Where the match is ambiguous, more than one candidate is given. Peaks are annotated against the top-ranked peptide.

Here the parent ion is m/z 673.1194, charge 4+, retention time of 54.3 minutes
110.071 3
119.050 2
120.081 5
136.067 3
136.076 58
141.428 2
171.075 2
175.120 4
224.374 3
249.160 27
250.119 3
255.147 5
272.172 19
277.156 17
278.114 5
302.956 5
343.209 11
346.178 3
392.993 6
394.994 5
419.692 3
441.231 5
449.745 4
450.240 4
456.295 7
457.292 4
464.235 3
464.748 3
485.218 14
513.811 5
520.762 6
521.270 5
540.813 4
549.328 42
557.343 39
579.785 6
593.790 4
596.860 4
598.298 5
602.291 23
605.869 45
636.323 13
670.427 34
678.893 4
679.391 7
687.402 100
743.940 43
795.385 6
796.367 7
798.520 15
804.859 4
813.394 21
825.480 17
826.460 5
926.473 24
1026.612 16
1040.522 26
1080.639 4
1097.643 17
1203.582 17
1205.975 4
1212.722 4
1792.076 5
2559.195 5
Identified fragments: Imm-H = 110.071, Imm-F = 120.081, Imm-Y = 136.076, y1 = 175.120, int(YL-CO) = 249.160, int(NY-CO) = 250.119, y2-NH3 = 255.147, y2 = 272.172, int(YL) = 277.156, int(NY) = 278.114, y3 = 343.209, y4 = 456.295, b4 = 485.218, y9++ = 513.811, b9++ = 520.762, y10-NH3++ = 540.813, y10++ = 549.328, y5 = 557.343, b10-NH3++ = 593.790, y11-H2O++ = 596.860, b5 = 598.298, b10++ = 602.291, y11++ = 605.869, y6 = 670.427, y12-NH3++ = 678.893, y12++ = 687.402, y13++ = 743.940, b7-H2O = 795.385, b7-NH3 = 796.367, y7 = 798.520, b7 = 813.394, y14++ = 825.480, b8 = 926.473, y9 = 1026.612, b9 = 1040.522, y10 = 1097.643, b10 = 1203.582
Possible sequences:
#1 AFEHLTNLNYLYLANNKLTLAPR | 0.99
Modified residues: none; Precursor mass error: +3.6 ppm; Bonds covered: 17 of 22; Measured neutral mass: 2688.448 Da

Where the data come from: The sample comes from Homo sapiens. The digestion used trypsin. Fragmentation method: HCD.